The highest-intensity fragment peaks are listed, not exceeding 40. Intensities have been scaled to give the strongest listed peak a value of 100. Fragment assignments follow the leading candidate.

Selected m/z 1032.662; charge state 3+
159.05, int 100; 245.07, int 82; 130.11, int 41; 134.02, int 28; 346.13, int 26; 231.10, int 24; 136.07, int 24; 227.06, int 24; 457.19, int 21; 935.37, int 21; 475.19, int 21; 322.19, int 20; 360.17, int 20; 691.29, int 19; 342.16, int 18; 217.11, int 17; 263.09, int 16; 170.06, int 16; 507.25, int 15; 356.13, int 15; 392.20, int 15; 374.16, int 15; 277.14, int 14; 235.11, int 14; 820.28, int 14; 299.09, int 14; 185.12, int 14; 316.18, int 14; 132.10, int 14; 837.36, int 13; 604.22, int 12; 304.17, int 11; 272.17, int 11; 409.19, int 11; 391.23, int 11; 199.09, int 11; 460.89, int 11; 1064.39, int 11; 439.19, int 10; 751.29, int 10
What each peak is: no ion series assigned
Rank 1: unknown

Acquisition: Sample species: Mus musculus. The spectra were recorded on Orbitrap Fusion Lumos. Fragment m/z values are accurate only to about 0.5.